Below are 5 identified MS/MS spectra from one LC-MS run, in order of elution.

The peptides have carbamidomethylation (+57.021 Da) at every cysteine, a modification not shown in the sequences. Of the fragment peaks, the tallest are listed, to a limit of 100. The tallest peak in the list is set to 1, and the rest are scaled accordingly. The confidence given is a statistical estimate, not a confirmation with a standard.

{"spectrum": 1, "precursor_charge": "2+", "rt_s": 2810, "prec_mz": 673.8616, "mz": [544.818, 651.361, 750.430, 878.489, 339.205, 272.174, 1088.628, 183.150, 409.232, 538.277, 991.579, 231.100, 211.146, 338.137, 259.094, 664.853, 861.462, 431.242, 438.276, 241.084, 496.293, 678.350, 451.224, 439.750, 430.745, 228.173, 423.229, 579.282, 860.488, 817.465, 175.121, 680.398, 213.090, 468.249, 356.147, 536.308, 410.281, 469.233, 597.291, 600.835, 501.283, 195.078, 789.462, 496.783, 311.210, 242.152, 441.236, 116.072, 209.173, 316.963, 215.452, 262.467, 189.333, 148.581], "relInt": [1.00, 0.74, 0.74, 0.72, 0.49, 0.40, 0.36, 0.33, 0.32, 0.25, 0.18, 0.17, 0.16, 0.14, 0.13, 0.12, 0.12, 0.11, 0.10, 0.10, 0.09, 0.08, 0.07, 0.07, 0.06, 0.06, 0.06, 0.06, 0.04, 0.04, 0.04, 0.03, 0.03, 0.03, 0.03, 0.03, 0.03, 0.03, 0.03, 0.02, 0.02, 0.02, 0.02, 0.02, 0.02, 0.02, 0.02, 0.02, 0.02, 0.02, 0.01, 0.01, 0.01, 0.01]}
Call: EEPLQVLEHPR
Certainty: very high, 99%
Modifications: none
Share of listed intensity explained: 92%
Cleavages seen: 9 of 10
Peaks accounted for: {"175.12": "y(1)", "272.17": "y(2)", "409.23": "y(3)", "538.28": "y(4)", "651.36": "y(5)", "750.43": "y(6)", "878.49": "y(7)", "439.75": "y(7)^2", "991.58": "y(8)", "496.29": "y(8)^2", "1088.63": "y(9)", "544.82": "y(9)^2", "259.09": "b(2)", "356.15": "b(3)", "469.23": "b(4)", "597.29": "b(5)", "861.46": "y(7)-NH3", "430.75": "y(7)-H2O^2", "536.31": "y(9)-NH3^2", "241.08": "b(2)-H2O", "338.14": "b(3)-H2O", "451.22": "b(4)-H2O", "579.28": "b(5)-H2O", "678.35": "b(6)-H2O", "231.10": "a(2)", "441.24": "a(4)", "664.85": "prec-H2O^2", "183.15": "internal PL-CO", "211.15": "internal PL", "242.15": "internal LQ", "339.21": "internal PLQ", "438.28": "internal PLQV", "468.25": "internal EPLQ", "680.40": "internal PLQVLE"}

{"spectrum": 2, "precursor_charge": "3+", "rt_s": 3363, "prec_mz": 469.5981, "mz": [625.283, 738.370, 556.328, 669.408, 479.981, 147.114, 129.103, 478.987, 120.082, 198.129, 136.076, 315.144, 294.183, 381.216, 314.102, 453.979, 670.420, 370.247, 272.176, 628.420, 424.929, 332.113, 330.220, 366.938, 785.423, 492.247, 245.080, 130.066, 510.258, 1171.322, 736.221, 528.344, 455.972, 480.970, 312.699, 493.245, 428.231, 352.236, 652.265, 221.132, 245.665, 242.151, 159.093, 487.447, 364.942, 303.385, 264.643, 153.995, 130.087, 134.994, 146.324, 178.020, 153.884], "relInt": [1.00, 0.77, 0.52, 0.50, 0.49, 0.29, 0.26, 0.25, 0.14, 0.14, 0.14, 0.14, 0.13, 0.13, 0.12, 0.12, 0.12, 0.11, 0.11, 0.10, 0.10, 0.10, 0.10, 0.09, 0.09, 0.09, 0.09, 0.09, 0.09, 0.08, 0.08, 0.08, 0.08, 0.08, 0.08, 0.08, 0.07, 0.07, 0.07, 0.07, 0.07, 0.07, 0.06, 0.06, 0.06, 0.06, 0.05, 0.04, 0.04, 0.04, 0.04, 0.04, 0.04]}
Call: KLQWLLDESFK
Certainty: very high, 99%
Modifications: none
Share of listed intensity explained: 59%
Cleavages seen: 8 of 10
Peaks accounted for: {"147.11": "y(1)", "294.18": "y(2)", "381.22": "y(3)", "510.26": "y(4)", "625.28": "y(5)", "738.37": "y(6)", "370.25": "b(3)", "556.33": "b(4)", "669.41": "b(5)", "129.10": "y(1)-H2O", "130.09": "y(1)-NH3", "492.25": "y(4)-H2O", "352.24": "b(3)-H2O", "242.15": "internal LQ", "245.08": "internal DE", "314.10": "internal DES-H2O", "332.11": "internal DES", "428.23": "internal LQW", "120.08": "Imm-F", "159.09": "Imm-W"}

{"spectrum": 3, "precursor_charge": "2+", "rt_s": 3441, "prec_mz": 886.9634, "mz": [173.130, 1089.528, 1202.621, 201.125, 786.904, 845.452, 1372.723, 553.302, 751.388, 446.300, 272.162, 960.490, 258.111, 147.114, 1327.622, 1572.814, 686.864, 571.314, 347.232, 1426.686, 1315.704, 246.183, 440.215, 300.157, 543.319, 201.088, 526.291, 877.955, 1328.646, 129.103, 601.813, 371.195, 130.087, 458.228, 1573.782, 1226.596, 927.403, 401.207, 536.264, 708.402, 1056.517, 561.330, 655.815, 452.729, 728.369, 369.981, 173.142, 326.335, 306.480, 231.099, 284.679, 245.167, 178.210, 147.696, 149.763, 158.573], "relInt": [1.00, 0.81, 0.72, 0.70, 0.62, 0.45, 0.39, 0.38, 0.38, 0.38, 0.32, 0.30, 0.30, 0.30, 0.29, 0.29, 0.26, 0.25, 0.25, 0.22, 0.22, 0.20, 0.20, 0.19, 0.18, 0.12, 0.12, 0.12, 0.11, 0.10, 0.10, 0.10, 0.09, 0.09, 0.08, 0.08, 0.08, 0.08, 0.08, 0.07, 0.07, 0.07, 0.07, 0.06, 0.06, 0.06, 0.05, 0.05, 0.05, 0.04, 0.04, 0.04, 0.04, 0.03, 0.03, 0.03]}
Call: TVAEGLIEDHFDVTVK
Certainty: very high, 99%
Modifications: none
Share of listed intensity explained: 90%
Cleavages seen: 14 of 15
Peaks accounted for: {"147.11": "y(1)", "246.18": "y(2)", "347.23": "y(3)", "446.30": "y(4)", "561.33": "y(5)", "708.40": "y(6)", "845.45": "y(7)", "960.49": "y(8)", "1089.53": "y(9)", "1202.62": "y(10)", "601.81": "y(10)^2", "1315.70": "y(11)", "1372.72": "y(12)", "686.86": "y(12)^2", "751.39": "y(13)^2", "1572.81": "y(14)", "786.90": "y(14)^2", "201.13": "b(2)", "272.16": "b(3)", "401.21": "b(4)", "458.23": "b(5)", "571.31": "b(6)", "1327.62": "b(12)", "1426.69": "b(13)", "129.10": "y(1)-H2O", "130.09": "y(1)-NH3", "543.32": "y(5)-H2O", "536.26": "y(9)-H2O^2", "440.22": "b(5)-H2O", "553.30": "b(6)-H2O", "173.13": "a(2)", "877.96": "prec-H2O^2", "201.09": "internal AE", "258.11": "internal AEG", "300.16": "internal VAE", "371.20": "internal AEGL"}

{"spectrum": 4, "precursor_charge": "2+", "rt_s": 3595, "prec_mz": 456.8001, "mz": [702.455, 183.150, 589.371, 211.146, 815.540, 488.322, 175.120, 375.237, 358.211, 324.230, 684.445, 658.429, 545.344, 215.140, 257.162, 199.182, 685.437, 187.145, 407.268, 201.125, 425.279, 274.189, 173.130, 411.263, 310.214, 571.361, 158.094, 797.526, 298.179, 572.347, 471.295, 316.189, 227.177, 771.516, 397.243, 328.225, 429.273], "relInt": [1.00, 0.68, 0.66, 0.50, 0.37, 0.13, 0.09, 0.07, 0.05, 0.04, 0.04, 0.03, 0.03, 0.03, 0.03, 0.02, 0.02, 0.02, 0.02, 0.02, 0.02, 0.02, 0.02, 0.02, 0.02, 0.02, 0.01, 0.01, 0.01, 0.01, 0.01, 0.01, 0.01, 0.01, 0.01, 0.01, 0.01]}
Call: PLITITVR
Certainty: very high, 99%
Modifications: none
Share of listed intensity explained: 97%
Cleavages seen: 7 of 7
Peaks accounted for: {"175.12": "y(1)", "274.19": "y(2)", "375.24": "y(3)", "488.32": "y(4)", "589.37": "y(5)", "702.46": "y(6)", "815.54": "y(7)", "211.15": "b(2)", "324.23": "b(3)", "425.28": "b(4)", "158.09": "y(1)-NH3", "257.16": "y(2)-NH3", "358.21": "y(3)-NH3", "471.30": "y(4)-NH3", "571.36": "y(5)-H2O", "572.35": "y(5)-NH3", "684.45": "y(6)-H2O", "797.53": "y(7)-H2O", "407.27": "b(4)-H2O", "183.15": "a(2)", "173.13": "internal TV-CO", "187.15": "internal IT-CO", "199.18": "internal LI-CO", "201.13": "internal TV", "215.14": "internal IT", "227.18": "internal LI", "298.18": "internal TIT-H2O", "310.21": "internal LIT-H2O", "316.19": "internal TIT", "328.23": "internal LIT", "429.27": "internal ITIT"}

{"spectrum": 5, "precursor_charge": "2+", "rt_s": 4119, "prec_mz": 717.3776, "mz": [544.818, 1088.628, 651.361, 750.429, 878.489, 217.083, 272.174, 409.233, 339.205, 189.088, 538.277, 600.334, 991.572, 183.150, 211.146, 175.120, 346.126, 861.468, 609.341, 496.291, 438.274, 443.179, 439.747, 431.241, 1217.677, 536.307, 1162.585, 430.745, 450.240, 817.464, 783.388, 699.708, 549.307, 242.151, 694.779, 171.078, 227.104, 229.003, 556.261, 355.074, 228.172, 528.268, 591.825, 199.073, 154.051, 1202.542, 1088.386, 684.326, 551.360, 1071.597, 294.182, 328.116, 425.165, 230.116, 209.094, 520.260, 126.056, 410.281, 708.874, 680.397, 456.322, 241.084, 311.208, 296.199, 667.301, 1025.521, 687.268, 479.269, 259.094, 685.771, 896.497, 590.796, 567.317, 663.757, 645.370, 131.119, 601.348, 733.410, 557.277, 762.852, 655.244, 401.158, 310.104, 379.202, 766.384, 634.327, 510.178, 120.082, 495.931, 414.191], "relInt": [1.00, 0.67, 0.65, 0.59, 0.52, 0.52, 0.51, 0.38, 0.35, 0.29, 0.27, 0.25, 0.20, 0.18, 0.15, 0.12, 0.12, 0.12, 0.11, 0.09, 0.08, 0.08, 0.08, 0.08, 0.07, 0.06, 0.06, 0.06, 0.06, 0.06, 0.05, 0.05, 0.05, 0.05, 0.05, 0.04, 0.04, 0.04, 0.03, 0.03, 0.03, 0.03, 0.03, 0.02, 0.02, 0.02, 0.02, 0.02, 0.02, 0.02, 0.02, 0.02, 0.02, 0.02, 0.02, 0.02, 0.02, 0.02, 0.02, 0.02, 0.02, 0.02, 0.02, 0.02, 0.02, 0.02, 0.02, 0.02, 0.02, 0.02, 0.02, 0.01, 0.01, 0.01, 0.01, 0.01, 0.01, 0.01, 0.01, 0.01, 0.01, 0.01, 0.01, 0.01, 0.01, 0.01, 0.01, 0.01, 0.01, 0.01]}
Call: SEEPLQVLEHPR
Certainty: very high, 99%
Modifications: none
Share of listed intensity explained: 89%
Cleavages seen: 10 of 11
Peaks accounted for: {"175.12": "y(1)", "272.17": "y(2)", "409.23": "y(3)", "538.28": "y(4)", "651.36": "y(5)", "750.43": "y(6)", "878.49": "y(7)", "439.75": "y(7)^2", "991.57": "y(8)", "496.29": "y(8)^2", "1088.63": "y(9)", "544.82": "y(9)^2", "1217.68": "y(10)", "609.34": "y(10)^2", "217.08": "b(2)", "346.13": "b(3)", "443.18": "b(4)", "556.26": "b(5)", "684.33": "b(6)", "783.39": "b(7)", "1025.52": "b(9)", "1162.59": "b(10)", "520.26": "y(4)-H2O", "733.41": "y(6)-NH3", "861.47": "y(7)-NH3", "430.75": "y(7)-H2O^2", "1071.60": "y(9)-NH3", "536.31": "y(9)-NH3^2", "600.33": "y(10)-H2O^2", "199.07": "b(2)-H2O", "328.12": "b(3)-H2O", "425.17": "b(4)-H2O", "667.30": "b(6)-NH3", "189.09": "a(2)", "528.27": "a(5)", "183.15": "internal PL-CO", "209.09": "internal EP-H2O", "211.15": "internal PL", "227.10": "internal EP", "241.08": "internal EE-H2O", "242.15": "internal LQ", "259.09": "internal EE", "339.21": "internal PLQ", "438.27": "internal PLQV", "551.36": "internal PLQVL", "680.40": "internal PLQVLE"}

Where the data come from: Species of origin: Homo sapiens. Tandem mass spectra were obtained by HCD.